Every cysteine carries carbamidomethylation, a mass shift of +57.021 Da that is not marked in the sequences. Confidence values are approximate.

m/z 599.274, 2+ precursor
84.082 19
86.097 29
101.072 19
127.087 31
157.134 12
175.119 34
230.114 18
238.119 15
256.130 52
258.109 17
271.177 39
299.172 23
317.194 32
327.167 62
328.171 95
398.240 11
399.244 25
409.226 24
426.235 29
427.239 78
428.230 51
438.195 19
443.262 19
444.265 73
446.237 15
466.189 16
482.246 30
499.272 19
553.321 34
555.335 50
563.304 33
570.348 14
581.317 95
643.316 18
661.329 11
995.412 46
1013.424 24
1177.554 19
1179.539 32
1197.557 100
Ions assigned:
y1 175.12
y3 317.19
y4 446.24
y6 661.33
y9 1013.42
b4 466.19
y4-H2O 428.23
y6-H2O 643.32
y9-H2O 995.41
a2 157.13
a4 438.20
imm L/I 86.10
imm Q 101.07
Proposed sequence: LAQEASQEAAR and an aluminium ion in place of three protons (+23.958 Da), position not fixed by the fragments (90%)

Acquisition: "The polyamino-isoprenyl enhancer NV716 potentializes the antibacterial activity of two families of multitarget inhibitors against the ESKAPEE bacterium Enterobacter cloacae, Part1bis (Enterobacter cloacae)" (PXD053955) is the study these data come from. Species of origin: Enterobacter cloacae. The sample was digested using trypsin. Instrument | Q Exactive Plus. The software merged each recognised isotope cluster into one peak at charge 1.